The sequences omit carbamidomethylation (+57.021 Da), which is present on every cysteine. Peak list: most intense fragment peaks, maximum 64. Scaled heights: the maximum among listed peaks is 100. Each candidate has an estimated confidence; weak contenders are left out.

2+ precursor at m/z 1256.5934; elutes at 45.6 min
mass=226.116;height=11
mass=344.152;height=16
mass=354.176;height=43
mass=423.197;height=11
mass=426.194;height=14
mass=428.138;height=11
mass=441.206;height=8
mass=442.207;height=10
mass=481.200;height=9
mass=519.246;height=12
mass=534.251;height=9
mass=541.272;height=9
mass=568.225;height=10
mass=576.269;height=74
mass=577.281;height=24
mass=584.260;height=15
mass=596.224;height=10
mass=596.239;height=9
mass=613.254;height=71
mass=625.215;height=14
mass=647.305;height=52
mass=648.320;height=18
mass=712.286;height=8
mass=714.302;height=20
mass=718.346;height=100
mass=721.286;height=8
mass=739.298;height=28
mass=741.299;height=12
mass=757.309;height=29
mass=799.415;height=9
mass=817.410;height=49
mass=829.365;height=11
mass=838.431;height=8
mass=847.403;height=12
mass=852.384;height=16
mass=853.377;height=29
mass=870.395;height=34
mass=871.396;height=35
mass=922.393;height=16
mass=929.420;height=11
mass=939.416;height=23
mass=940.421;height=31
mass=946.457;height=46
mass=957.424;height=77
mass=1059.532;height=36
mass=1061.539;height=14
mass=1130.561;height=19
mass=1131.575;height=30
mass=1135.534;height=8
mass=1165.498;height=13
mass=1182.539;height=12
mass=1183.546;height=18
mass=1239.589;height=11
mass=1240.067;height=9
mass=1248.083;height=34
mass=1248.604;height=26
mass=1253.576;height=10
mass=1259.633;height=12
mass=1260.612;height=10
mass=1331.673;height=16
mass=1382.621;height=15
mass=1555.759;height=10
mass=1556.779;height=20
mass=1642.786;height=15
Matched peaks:
| m/z | ion |
|---|---|
| 226.116 | b2 |
| 354.176 | b3 |
| 423.197 | b4-H2O |
| 426.194 | int(PQAE) |
| 441.206 | b4 |
| 481.200 | b5-NH3 |
| 519.246 | y5 |
| 576.269 | y6 |
| 596.224 | b6-NH3 |
| 613.254 | b6 |
| 647.305 | y7 |
| 718.346 | y8 |
| 739.298 | b8-H2O |
| 757.309 | b8 |
| 799.415 | y9-H2O |
| 817.410 | y9 |
| 852.384 | b9-H2O |
| 853.377 | b9-NH3 |
| 870.395 | b9 |
| 871.396 | b9+i |
| 929.420 | y10-NH3 |
| 939.416 | b10-H2O |
| 946.457 | y10 |
| 957.424 | b10 |
| 1059.532 | y11 |
| 1130.561 | y12 |
| 1135.534 | y24-NH3²⁺ |
| 1165.498 | b12-NH3 |
| 1182.539 | b12 |
| 1248.083 | p-NH3²⁺ |
| 1253.576 | b13 |
| 1259.633 | y13 |
| 1382.621 | b14 |
| 1555.759 | y16 |
| 1642.786 | y17 |
Best candidate: PQQSGDGSLSPQAEAIEVAAGESAGR
Match confidence: 99%
Modifications: none
Calculated mass: 2511.1837 Da
Precursor error: -4.6 ppm
Share of listed intensity explained: 70%
Bond coverage: 17 of 25
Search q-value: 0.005
Measured neutral mass: 2511.172 Da
Stretches of unproven order: P1-Q2, G5-D6, G7-S8, P11-Q12, E22-R26

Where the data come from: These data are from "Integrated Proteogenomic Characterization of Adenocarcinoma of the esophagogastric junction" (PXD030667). This sample is of Homo sapiens origin. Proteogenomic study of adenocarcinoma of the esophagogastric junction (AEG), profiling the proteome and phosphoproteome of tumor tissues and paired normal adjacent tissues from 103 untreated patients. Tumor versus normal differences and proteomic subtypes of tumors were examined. Cleaved with trypsin. Note that the instrument was autoflex.